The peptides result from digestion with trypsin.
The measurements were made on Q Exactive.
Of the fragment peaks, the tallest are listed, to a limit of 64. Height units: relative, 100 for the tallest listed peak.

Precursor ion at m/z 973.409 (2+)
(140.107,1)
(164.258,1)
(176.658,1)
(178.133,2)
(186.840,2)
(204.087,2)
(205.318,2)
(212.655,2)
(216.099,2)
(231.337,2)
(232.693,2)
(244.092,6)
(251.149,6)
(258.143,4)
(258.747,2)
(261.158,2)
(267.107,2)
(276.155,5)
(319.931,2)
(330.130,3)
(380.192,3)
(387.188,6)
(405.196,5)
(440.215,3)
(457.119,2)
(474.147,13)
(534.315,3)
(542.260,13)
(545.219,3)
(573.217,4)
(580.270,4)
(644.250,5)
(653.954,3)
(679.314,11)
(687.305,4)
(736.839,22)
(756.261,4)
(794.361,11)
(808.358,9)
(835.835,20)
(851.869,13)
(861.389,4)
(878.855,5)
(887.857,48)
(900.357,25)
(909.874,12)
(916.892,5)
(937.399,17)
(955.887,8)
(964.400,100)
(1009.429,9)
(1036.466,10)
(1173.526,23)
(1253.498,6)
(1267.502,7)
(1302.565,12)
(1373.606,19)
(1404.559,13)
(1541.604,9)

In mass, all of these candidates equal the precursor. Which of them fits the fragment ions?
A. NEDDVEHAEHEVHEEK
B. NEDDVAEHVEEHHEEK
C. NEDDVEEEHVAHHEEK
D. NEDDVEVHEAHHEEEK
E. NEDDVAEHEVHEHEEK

Answer: B, NEDDVAEHVEEHHEEK. b and y ions with a match: 16 for A, 24 for B, 17 for C, 14 for D and 20 for E.

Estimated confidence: 99%
Peak identities: 216.10: a2 | 244.09: b2 | 258.14: y2-H2O | 267.11: internal EH | 276.16: y2 | 330.13: internal DDV | 387.19: y3-H2O | 405.20: y3 | 457.12: b4-NH3 | 474.15: b4 | 542.26: y4 | 545.22: a5 | 573.22: b5 | 644.25: b6 | 679.31: y5 | 687.31: y11++ | 736.84: y12++ | 756.26: b7-NH3 | 794.36: y13++ | 808.36: y6 | 835.84: b14++ | 851.87: y14++ | 900.36: b15++ | 937.40: y7 | 964.40: precursor-H2O++ | 1009.43: b9 | 1036.47: y8 | 1173.53: y9 | 1267.50: b11 | 1302.57: y10 | 1373.61: y11 | 1404.56: b12 | 1541.60: b13